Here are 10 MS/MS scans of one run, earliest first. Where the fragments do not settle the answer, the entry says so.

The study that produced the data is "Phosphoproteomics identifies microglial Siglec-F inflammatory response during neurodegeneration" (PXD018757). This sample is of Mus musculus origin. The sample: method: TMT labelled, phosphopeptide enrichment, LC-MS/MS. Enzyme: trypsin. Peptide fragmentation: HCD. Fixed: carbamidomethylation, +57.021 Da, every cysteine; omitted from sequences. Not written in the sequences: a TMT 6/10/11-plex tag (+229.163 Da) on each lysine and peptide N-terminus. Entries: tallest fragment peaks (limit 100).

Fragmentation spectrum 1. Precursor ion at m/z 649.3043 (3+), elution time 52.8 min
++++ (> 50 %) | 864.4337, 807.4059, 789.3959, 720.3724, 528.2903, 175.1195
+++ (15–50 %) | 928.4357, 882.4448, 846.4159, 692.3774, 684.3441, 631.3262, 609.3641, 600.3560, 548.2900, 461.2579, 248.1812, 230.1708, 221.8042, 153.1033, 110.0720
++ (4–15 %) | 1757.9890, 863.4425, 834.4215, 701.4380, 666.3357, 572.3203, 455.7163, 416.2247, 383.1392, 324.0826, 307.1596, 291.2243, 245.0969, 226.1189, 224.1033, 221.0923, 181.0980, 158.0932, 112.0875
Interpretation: GSSSTASLPM[+15.9949]SS[+79.9663]PQQR - fairly high, 90% / GSSSTASLPM[+15.9949]S[+79.9663]SPQQR - very low, 10%
Protein: Popeye domain-containing protein 1 (Popdc1, Q9ES83)
Position in protein: 312-327
Taxon: Mus musculus
Identified fragments for the leading candidate: 112.0875 (immonium R-NH3), 158.0932 (y1-NH3), 175.1195 (y1), 226.1189 (internal-PQ), 230.1708 (intact tag), 245.0969 (internal-PM[+15.9949]), 461.2579 (b3), 528.2903 (y4), 548.2900 (b4), 631.3262 (b5-H2O), 684.3441 (y6-H3PO4), 692.3774 (a6), 720.3724 (b6), 789.3959 (b7-H2O), 807.4059 (b7), 928.4357 (y8-H3PO4)

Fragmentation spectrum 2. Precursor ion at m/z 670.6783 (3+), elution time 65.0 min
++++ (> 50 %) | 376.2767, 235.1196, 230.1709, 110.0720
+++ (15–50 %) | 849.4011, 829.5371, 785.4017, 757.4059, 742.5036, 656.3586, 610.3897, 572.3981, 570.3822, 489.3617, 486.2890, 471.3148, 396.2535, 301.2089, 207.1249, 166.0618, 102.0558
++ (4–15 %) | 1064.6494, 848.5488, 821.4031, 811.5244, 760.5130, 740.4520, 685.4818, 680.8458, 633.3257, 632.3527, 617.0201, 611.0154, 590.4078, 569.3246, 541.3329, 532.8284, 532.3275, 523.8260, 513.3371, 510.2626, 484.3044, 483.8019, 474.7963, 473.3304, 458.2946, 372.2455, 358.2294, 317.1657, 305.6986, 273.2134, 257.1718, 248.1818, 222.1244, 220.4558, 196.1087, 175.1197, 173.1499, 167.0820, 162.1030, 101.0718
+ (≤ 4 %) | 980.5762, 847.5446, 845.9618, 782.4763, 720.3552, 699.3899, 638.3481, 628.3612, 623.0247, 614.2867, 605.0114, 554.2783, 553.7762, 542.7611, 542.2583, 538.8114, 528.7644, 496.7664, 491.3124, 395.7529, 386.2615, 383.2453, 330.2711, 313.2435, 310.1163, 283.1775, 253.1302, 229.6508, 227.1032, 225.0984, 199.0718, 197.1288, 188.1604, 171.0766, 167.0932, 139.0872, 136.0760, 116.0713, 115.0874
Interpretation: AGQM[+15.9949]SEPHSGLT[+79.9663]LK - medium, 80% / AGQM[+15.9949]SEPHS[+79.9663]GLTLK - very low, 15%
Protein: Adhesion G protein-coupled receptor B3 (Adgrb3, Q80ZF8)
Position in protein: 1062-1075
Taxon: Mus musculus
Identified fragments for the leading candidate: 101.0718 (immonium Q), 102.0558 (immonium E), 110.0720 (immonium H), 230.1709 (intact tag), 273.2134 (a1), 301.2089 (b1), 358.2294 (b2), 376.2767 (y1), 458.2946 (a3), 483.8019 (y7-H3PO4++), 484.3044 (y7-H3PO4++ M+1), 486.2890 (b3), 489.3617 (y2), 532.3275 (y8-H3PO4++), 542.2583 (b8++), 542.7611 (b8++ M+1), 569.3246 (b4-CH4SO), 572.3981 (y3-H3PO4), 614.2867 (b10++), 633.3257 (b4), 656.3586 (b5-CH4SO), 680.8458 (y10-NH3++), 685.4818 (y4-H3PO4), 720.3552 (b5), 742.5036 (y5-H3PO4), 785.4017 (b6-CH4SO), 821.4031 (a6), 829.5371 (y6-H3PO4), 849.4011 (b6)

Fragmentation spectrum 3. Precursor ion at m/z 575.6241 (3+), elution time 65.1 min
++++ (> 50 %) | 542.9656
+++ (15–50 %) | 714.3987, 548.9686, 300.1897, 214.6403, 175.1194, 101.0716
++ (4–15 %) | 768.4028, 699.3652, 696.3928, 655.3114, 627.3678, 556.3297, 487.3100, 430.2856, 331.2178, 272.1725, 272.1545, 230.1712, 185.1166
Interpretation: TVGS[+79.9663]ASQLEDRPR - low, 50% / TVGSAS[+79.9663]QLEDRPR - low, 50%
Protein: Fibrinogen C domain-containing protein 1 (Fibcd1, A2AV25)
Position in protein: 8-20
Taxon: Mus musculus
Identified fragments for the leading candidate: 101.0716 (immonium Q), 175.1194 (y1), 214.6403 (y3++), 230.1712 (intact tag), 272.1545 (y4++), 272.1725 (y2), 331.2178 (b1), 430.2856 (b2), 487.3100 (b3), 542.9656 (p-H3PO4+++), 556.3297 (b4-H3PO4), 627.3678 (b5-H3PO4), 655.3114 (y5-NH3), 714.3987 (b6-H3PO4), 768.4028 (y6-NH3)

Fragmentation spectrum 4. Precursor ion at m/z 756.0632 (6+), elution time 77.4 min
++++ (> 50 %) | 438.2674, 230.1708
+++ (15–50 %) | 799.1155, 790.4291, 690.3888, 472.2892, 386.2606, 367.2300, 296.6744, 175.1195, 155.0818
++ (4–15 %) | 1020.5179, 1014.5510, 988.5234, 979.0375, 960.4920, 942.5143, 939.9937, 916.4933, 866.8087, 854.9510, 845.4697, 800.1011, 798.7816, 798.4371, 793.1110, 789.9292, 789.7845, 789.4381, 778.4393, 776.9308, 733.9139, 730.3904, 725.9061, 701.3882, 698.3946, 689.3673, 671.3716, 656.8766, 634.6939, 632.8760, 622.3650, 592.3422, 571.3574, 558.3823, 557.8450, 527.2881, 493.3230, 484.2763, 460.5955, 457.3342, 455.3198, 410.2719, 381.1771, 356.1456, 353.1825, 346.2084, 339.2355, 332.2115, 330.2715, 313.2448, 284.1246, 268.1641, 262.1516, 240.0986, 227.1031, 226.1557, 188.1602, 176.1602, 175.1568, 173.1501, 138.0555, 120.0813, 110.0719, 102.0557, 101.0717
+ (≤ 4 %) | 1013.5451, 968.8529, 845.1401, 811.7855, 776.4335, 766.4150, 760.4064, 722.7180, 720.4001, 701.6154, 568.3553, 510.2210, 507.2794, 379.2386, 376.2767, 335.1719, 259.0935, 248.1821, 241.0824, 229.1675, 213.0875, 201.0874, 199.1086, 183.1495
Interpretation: HAPGVSKEDAEEQTVKPGPEEAM[+15.9949]S[+79.9663]EEGKVPLSR - fairly high, 95%
Protein: Microtubule-associated protein 1A (Map1a, Q9QYR6)
Position in protein: 1029-1061
Taxon: Mus musculus
Identified fragments: 101.0717 (immonium Q), 102.0557 (immonium E), 110.0719 (immonium H), 155.0818 (internal-PG), 175.1195 (y1), 199.1086 (internal-PE-CO), 201.0874 (internal-AE), 227.1031 (internal-PE), 230.1708 (intact tag), 241.0824 (internal-EE-H2O), 259.0935 (internal-EE), 262.1516 (y2), 268.1641 (b3++), 284.1246 (internal-GPE), 296.6744 (b4++), 339.2355 (a1), 346.2084 (b5++), 356.1456 (internal-PEE), 367.2300 (b1), 379.2386 (b7+++), 381.1771 (internal-PGPE), 410.2719 (a2), 438.2674 (b2), 455.3198 (internal-KP), 457.3342 (internal-VK), 460.5955 (b9+++), 472.2892 (y4), 484.2763 (b10+++), 493.3230 (y7++), 510.2210 (internal-PGPEE), 527.2881 (b11+++), 557.8450 (y8++), 558.3823 (internal-TVK), 568.3553 (b7++), 571.3574 (y5), 592.3422 (b4), 622.3650 (y9++), 632.8760 (b8++), 656.8766 (y10-H3PO4++), 689.3673 (internal-SKED), 690.3888 (b9++), 725.9061 (b10++), 730.3904 (y11-H3PO4++), 778.4393 (b6), 790.4291 (b11++), 798.7816 (b16+++), 799.1155 (b16+++ M+1), 854.9510 (b12++), 960.4920 (b14-H2O++), 1020.5179 (y17-H3PO4++)

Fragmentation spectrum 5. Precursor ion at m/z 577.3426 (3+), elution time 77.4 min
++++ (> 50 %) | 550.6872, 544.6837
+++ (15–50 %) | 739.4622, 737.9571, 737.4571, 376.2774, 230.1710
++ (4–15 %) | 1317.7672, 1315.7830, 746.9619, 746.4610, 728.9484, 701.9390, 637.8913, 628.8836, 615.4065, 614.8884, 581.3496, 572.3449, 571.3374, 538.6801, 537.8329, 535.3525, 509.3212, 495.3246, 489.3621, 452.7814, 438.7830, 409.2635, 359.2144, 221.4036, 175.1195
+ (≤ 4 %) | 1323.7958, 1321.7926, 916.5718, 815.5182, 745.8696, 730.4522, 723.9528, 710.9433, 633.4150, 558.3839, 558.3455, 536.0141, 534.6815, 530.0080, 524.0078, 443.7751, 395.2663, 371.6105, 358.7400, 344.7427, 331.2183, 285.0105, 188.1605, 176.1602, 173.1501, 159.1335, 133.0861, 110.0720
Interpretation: EKTSLGS[+79.9663]LK - fairly high, 95%
Protein: Phospholipid phosphatase-related protein type 3 (Plppr3, Q7TPB0)
Position in protein: 340-348
Taxon: Mus musculus
Identified fragments: 230.1710 (intact tag), 331.2183 (a1), 358.7400 (b2++), 359.2144 (b1), 376.2774 (y1), 409.2635 (b3++), 443.7751 (b4-H2O++), 452.7814 (b4++), 489.3621 (y2), 509.3212 (b5++), 537.8329 (b6++), 544.6837 (p-H3PO4+++), 558.3839 (y3-H3PO4), 571.3374 (p-H2O+++), 572.3449 (b7-H3PO4++), 615.4065 (y4-H3PO4), 628.8836 (b8-H3PO4++), 815.5182 (y6-H3PO4), 916.5718 (y7-H3PO4)

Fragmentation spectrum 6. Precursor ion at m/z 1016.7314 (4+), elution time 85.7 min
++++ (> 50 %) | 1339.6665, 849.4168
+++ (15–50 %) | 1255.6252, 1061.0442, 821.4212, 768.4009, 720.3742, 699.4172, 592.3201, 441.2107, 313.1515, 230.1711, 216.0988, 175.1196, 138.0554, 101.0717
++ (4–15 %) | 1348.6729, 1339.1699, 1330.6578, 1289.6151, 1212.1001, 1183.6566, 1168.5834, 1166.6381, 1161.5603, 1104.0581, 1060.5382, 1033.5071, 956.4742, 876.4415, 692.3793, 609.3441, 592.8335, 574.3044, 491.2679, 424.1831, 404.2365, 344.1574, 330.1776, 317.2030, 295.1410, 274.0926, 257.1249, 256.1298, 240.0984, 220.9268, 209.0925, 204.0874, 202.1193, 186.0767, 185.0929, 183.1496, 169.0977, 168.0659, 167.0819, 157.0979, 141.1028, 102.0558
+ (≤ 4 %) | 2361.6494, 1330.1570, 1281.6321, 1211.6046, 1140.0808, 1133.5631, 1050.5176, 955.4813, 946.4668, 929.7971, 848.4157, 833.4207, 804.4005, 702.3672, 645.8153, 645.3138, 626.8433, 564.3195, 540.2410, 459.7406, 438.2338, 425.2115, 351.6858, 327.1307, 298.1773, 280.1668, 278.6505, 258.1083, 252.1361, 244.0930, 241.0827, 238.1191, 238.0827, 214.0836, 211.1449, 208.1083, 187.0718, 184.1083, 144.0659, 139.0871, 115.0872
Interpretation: SSSTQEPSQQPASSGASPLSASEGPES[+79.9663]PGSSRPSVAGLR - high, 99%
Protein: ENH isoform 1e (Pdlim5, D9J302)
Position in protein: 329-367
Taxon: Mus musculus
Identified fragments: 101.0717 (immonium Q), 102.0558 (immonium E), 175.1196 (y1), 216.0988 (internal-SGA), 230.1711 (intact tag), 238.1191 (internal-PAS-H2O), 256.1298 (internal-PAS), 280.1668 (internal-SPL-H2O), 295.1410 (internal-PSQ-H2O), 298.1773 (internal-SPL), 313.1515 (internal-PSQ), 317.2030 (b1), 344.1574 (internal-SQQ), 404.2365 (b2), 441.2107 (internal-PSQQ), 491.2679 (b3), 564.3195 (a4), 574.3044 (b4-H2O), 592.3201 (b4), 626.8433 (y13-H3PO4++), 692.3793 (a5), 699.4172 (y7), 702.3672 (b5-H2O), 720.3742 (b5), 768.4009 (y16-H3PO4++), 821.4212 (a6), 849.4168 (b6), 876.4415 (y18-H3PO4++), 946.4668 (b7), 955.4813 (y20-H3PO4++), 1033.5071 (b8), 1060.5382 (y22-H3PO4++), 1104.0581 (y23-H3PO4++), 1133.5631 (a9), 1161.5603 (b9), 1166.6381 (y12-NH3), 1183.6566 (y12), 1211.6046 (y26-H3PO4++), 1212.1001 (y26-H3PO4++ M+1), 1289.6151 (b10), 1339.1699 (y29-H3PO4++)

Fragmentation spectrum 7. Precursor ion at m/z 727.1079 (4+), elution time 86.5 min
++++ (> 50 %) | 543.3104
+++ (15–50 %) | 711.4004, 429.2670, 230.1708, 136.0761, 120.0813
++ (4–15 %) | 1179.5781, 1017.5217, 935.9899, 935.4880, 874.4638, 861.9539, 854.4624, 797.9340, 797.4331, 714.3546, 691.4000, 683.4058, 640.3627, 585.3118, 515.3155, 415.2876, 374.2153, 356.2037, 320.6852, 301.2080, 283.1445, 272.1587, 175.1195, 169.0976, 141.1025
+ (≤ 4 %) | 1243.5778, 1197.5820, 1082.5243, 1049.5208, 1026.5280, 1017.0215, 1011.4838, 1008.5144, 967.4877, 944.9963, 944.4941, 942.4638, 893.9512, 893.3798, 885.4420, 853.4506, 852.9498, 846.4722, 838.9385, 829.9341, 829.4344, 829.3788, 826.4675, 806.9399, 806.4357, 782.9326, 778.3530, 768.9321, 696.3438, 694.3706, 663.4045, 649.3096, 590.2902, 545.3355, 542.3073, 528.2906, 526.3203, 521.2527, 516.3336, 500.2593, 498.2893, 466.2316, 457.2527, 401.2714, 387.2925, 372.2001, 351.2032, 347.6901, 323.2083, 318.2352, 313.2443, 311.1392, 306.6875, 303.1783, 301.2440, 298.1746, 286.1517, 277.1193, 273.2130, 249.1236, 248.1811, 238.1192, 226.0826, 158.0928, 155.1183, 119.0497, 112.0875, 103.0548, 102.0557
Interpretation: AQNPAYFEGKPAS[+79.9663]LDEGAM[+15.9949]AGAR - high, 99%
Protein: IQ motif and SEC7 domain-containing protein 2 (Iqsec2, Q5DU25)
Position in protein: 390-412
Taxon: Mus musculus
Identified fragments: 102.0557 (immonium E), 112.0875 (immonium R-NH3), 120.0813 (immonium F), 136.0761 (immonium Y), 141.1025 (internal-PA-CO), 158.0928 (y1-NH3), 169.0976 (internal-PA), 175.1195 (y1), 230.1708 (intact tag), 249.1236 (internal-FE-CO), 273.2130 (a1), 277.1193 (internal-FE), 283.1445 (internal-YF-CO), 286.1517 (y3-NH3), 301.2080 (b1), 303.1783 (y3), 311.1392 (internal-YF), 356.2037 (y4-H2O), 374.2153 (y4), 387.2925 (internal-GK-CO), 401.2714 (a2), 415.2876 (internal-GK), 429.2670 (b2), 457.2527 (y5-CH4SO), 515.3155 (a3), 521.2527 (y5), 528.2906 (y6-CH4SO), 543.3104 (b3), 585.3118 (y7-CH4SO), 640.3627 (b4), 649.3096 (y7), 683.4058 (a5), 691.4000 (internal-FEGK), 694.3706 (b5-NH3), 711.4004 (b5), 714.3546 (y8-CH4SO), 778.3530 (y8), 782.9326 (b10++), 829.3788 (y9-CH4SO), 829.4344 (y15-H3PO4++), 829.9341 (y15-H3PO4++ M+1), 846.4722 (a6), 874.4638 (b6), 893.3798 (y9), 893.9512 (y16-H3PO4++), 942.4638 (y10-CH4SO), 967.4877 (y17-H3PO4++), 1243.5778 (y13-H3PO4)

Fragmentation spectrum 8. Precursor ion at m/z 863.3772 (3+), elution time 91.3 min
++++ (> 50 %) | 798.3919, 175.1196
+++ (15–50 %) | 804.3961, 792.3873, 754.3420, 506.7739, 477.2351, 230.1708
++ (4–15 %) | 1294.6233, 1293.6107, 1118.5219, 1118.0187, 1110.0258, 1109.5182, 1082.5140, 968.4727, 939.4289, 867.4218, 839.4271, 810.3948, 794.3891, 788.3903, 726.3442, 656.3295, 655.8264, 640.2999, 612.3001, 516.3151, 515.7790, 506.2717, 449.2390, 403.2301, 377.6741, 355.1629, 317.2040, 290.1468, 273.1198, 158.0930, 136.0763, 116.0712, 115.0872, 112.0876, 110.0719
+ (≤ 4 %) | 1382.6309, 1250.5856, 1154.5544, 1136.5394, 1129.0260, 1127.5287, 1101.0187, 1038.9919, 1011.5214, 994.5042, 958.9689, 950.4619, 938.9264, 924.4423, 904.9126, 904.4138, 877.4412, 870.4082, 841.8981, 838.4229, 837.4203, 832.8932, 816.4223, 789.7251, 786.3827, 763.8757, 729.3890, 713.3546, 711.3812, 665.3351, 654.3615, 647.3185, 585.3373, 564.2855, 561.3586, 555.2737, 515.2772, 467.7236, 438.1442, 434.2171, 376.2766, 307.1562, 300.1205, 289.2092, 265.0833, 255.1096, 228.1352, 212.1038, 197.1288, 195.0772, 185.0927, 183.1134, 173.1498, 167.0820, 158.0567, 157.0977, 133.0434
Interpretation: SCYNLTNPS[+79.9663]DSGRGSS[+79.9663]LLDR - medium, 70% / SCYNLTNPSDS[+79.9663]GRGSS[+79.9663]LLDR - very low, 10% / SCYNLTNPS[+79.9663]DSGRGS[+79.9663]SLLDR - very low, 10%
Protein: Tetratricopeptide repeat protein 7B (Ttc7b, E9Q6P5)
Position in protein: 615-634
Taxon: Mus musculus
Identified fragments for the leading candidate: 112.0876 (immonium R-NH3), 133.0434 (immonium C(cam)), 136.0763 (immonium Y), 158.0930 (y1-NH3), 175.1196 (y1), 230.1708 (intact tag), 273.1198 (y2-NH3), 289.2092 (a1), 290.1468 (y2), 317.2040 (b1), 403.2301 (y3), 438.1442 (internal-CYN), 449.2390 (a2), 477.2351 (b2), 515.2772 (y10-H3PO4++), 516.3151 (y4), 585.3373 (y5-H3PO4), 612.3001 (a3), 640.2999 (b3), 726.3442 (a4), 729.3890 (y7-H3PO4), 754.3420 (b4), 839.4271 (a5), 867.4218 (b5), 904.4138 (b15-H3PO4++), 904.9126 (b15-H3PO4++ M+1), 950.4619 (b6-H2O), 968.4727 (b6), 1082.5140 (b7), 1109.5182 (y10-H2O), 1127.5287 (y10)

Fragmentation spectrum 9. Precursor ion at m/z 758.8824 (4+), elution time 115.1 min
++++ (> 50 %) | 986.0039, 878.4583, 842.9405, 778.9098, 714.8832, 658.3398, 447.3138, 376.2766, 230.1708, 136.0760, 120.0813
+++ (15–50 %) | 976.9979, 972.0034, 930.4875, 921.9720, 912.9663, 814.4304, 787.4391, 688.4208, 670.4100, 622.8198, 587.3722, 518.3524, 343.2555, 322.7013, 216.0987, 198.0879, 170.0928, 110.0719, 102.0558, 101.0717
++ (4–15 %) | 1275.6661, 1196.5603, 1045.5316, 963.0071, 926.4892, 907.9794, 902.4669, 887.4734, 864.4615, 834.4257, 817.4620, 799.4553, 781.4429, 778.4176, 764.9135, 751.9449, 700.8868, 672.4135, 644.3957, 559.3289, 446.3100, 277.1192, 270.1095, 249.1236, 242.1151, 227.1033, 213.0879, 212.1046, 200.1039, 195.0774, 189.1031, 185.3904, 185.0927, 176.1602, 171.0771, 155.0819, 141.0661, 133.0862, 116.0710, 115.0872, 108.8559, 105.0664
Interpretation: LSELDDRADALQAGASQFETS[+79.9663]AAK - fairly high, 90% / LSELDDRADALQAGASQFET[+79.9663]SAAK - very low, 5%
Identified fragments for the leading candidate: 101.0717 (immonium Q), 102.0558 (immonium E), 120.0813 (immonium F), 198.0879 (internal-SQ-H2O), 200.1039 (internal-QA), 216.0987 (internal-SQ), 230.1708 (intact tag), 249.1236 (internal-FE-CO), 277.1192 (internal-FE), 343.2555 (b1), 376.2766 (y1), 447.3138 (y2), 518.3524 (y3), 559.3289 (b3), 587.3722 (y4-H3PO4), 622.8198 (b9++), 658.3398 (b10++), 672.4135 (b4), 688.4208 (y5-H3PO4), 714.8832 (b11++), 778.9098 (b12++), 787.4391 (b5), 814.4304 (b13++), 817.4620 (y6-H3PO4), 834.4257 (b14-NH3++), 842.9405 (b14++), 878.4583 (b15++), 902.4669 (b6), 912.9663 (b16-H2O++), 921.9720 (b16++), 976.9979 (b17-H2O++), 986.0039 (b17++)

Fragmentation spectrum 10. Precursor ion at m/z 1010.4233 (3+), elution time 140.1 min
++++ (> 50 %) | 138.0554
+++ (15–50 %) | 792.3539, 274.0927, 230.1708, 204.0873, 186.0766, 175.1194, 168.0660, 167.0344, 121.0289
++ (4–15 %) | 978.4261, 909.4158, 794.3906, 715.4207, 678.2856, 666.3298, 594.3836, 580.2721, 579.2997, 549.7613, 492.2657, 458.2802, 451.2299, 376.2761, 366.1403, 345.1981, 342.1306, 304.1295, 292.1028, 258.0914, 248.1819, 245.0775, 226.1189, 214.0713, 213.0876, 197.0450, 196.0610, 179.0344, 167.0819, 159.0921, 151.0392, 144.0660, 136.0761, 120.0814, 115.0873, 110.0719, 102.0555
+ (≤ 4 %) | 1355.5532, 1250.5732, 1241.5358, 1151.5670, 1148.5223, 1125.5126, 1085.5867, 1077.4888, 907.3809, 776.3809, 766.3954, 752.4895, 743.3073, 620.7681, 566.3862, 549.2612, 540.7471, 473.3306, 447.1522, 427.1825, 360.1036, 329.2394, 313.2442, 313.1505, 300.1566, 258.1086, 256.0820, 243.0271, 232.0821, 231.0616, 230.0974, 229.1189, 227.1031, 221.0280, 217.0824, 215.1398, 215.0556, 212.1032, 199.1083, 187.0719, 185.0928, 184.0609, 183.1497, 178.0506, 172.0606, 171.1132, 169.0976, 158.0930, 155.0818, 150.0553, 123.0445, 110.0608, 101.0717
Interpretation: DFSSQDS[+79.9663]FDDELDAAVADPDEFER - high, 99%
Protein: Cytosolic phospholipase A2 (Pla2g4a, P47713)
Position in protein: 509-532
Taxon: Mus musculus
Identified fragments: 101.0717 (immonium Q), 102.0555 (immonium E), 120.0814 (immonium F), 158.0930 (y1-NH3), 175.1194 (y1), 226.1189 (y3++), 230.1708 (intact tag), 258.1086 (internal-DAA), 300.1566 (internal-LDA), 342.1306 (internal-PDE), 345.1981 (b1), 360.1036 (internal-DDE), 451.2299 (y3), 492.2657 (b2), 579.2997 (b3), 580.2721 (y4), 666.3298 (b4), 766.3954 (a5), 776.3809 (b5-H2O), 792.3539 (y6), 794.3906 (b5), 907.3809 (y7), 909.4158 (b6), 978.4261 (y8), 1077.4888 (y9), 1125.5126 (b8-H3PO4), 1148.5223 (y10), 1355.5532 (b10-H3PO4)